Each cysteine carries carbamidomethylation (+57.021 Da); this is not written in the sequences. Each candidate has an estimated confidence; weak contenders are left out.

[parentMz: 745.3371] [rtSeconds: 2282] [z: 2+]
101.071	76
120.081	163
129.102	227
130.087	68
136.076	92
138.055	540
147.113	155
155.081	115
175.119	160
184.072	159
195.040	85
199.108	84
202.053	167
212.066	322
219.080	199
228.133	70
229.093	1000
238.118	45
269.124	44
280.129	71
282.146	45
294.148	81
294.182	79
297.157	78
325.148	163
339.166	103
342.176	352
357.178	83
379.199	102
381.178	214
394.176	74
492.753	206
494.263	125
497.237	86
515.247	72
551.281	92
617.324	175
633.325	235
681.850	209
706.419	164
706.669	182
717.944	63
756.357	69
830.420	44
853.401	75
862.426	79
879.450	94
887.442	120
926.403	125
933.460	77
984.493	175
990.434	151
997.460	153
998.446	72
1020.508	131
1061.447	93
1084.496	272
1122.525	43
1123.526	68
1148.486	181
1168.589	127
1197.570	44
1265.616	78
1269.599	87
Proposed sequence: NNLSASM(ox)FDLSM(ox)K (prob. 99%)
Mods: oxidation on M7 and oxidation on M12 | Chemical formula: C61H100N16O23S2 | Matched intensity: 41% | Backbone bonds with an ion: 9 of 12 | From protein: Rab11 family-interacting protein 5 (Rab11fip5, Q8R361) | Position in protein: 171-183 | Neutral mass: 1488.660 Da | Residues the ladder does not order: S6-M7, F8-D9
Peak assignments:
mz,ion
120.081,imm F
129.102,y1-H2O
130.087,y1-NH3
147.113,y1
212.066,b2-NH3
229.093,b2
294.148,y2
325.148,b3-NH3
342.176,b3
381.178,y3
494.263,y4
756.357,y6
990.434,y8
997.460,y9-CH4SO
1061.447,y9
1084.496,y10-CH4SO
1148.486,y10
Apparently also in the isolation window: ASPTGTPGTTPPPSPGGGVGGAAWR (3+, m/z 745.04): y1 175.119, b4 357.178, b6 515.247, y9 830.420, y10 887.442, y11 984.493, y13 1168.589

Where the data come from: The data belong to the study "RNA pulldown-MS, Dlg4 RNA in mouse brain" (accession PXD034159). Sampled organism(s): Mus musculus. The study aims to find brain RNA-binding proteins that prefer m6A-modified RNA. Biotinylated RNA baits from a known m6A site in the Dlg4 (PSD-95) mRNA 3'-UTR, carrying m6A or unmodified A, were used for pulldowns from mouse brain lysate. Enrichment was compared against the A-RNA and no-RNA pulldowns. The digesting enzyme was trypsin. Spectra were acquired on Q Exactive HF.